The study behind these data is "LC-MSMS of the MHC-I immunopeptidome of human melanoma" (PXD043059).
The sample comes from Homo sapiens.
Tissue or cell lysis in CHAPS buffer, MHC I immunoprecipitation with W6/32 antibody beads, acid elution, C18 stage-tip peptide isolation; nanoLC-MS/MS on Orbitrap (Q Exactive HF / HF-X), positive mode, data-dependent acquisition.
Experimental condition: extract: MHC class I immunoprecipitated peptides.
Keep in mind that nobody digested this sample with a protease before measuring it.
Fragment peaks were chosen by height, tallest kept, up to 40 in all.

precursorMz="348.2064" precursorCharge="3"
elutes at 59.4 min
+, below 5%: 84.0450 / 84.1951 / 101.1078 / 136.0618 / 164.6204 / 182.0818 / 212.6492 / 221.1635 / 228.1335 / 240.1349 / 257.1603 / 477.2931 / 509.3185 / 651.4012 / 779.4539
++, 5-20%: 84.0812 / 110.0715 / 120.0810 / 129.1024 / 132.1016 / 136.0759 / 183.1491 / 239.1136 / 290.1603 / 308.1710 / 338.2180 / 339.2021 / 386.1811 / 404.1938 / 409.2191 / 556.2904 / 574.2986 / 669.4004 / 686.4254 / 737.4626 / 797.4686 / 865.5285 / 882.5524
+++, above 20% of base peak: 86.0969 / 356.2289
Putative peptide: KQVIGIHTF (confidence 98%)
Molecular formula: C49H79N13O12
Theoretical neutral mass: 1041.5971 Da
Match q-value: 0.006
Protein's organism: Homo sapiens
Observed mass: 1041.597 Da
Fragment ions:
84.0450  imm(Q-NH3)
84.0812  imm(K-NH3)
86.0969  imm(L/I)
101.1078  a1
110.0715  imm(H)
120.0810  b2-H2O²⁺
228.1335  QV internal
239.1136  HT internal
240.1349  b2-NH3
257.1603  b2
308.1710  GIH internal
338.2180  b3-H2O
339.2021  b3-NH3
356.2289  b3
386.1811  y3-H2O
404.1938  y3
409.2191  GIHT internal
556.2904  y5-H2O
574.2986  y5